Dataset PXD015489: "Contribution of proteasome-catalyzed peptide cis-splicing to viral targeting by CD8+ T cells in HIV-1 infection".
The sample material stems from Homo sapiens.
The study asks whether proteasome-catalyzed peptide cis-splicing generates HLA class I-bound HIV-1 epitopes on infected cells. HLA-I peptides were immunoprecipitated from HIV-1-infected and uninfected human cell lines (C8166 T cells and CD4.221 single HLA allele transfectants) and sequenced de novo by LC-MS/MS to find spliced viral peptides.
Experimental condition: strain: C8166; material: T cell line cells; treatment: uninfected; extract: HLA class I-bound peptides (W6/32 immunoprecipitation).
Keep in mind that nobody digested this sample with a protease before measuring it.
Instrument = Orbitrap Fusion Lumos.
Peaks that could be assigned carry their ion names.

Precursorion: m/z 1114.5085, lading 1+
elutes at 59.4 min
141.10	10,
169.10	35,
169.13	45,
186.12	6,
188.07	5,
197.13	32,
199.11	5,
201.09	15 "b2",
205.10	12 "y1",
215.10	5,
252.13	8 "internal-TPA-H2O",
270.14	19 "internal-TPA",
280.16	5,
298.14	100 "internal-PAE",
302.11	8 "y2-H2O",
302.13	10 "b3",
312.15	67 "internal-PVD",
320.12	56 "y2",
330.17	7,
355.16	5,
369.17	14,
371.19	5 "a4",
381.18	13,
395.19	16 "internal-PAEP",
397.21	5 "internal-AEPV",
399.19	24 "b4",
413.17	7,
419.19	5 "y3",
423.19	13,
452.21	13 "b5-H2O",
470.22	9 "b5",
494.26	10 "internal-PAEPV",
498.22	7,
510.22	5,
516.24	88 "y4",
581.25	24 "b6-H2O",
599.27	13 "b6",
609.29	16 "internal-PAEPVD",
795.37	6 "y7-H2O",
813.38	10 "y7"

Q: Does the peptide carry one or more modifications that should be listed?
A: No modifications to list.

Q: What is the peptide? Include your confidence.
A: AETPAEPVDW - 99%

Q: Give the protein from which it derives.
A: Kinesin-like protein KIF1A (KIF1A, Q12756), residues 610 to 619.

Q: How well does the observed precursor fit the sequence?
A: m/z (calc) = 1114.5051; error = +3.0 ppm.

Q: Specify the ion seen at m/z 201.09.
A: m/z 201.09 = b2; the first 2 residues (AE), charge 1+.